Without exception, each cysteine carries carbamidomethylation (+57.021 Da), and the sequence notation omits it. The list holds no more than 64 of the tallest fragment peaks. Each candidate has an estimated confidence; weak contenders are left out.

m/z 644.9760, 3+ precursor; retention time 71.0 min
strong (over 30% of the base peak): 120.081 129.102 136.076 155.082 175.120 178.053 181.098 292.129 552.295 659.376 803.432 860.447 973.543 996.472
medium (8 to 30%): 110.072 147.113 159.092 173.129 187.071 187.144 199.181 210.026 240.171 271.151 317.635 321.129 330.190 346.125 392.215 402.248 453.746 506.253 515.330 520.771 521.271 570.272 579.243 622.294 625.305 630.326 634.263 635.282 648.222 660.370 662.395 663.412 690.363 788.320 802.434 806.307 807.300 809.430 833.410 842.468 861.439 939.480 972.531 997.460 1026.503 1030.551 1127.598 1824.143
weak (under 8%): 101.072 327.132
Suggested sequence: GDPGFQGM(+15.99)PGIGGSPGITGSK
Assignment confidence: fairly confident
Modifications: oxidation on M8
Molecular formula: C82H129N23O29S
Explained intensity: 32%
Bonds covered: 9 of 20
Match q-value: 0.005
Residues whose order the peaks leave open: G1-G4, F5-M8, G13-S14, P15-I17, T18-S20
Interpreted peaks:
mz,ion
101.072,immonium Q
120.081,immonium F
129.102,y1-H2O
147.113,y1
327.132,b4
330.190,y7++
392.215,y4
634.263,int. PGFQGM(+15.99)
659.376,y7
803.432,y9
806.307,b8
860.447,y10
973.543,y11
1030.551,y12
1127.598,y13

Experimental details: Peptides were generated by digestion with trypsin. The mass spectrometer was Q Exactive.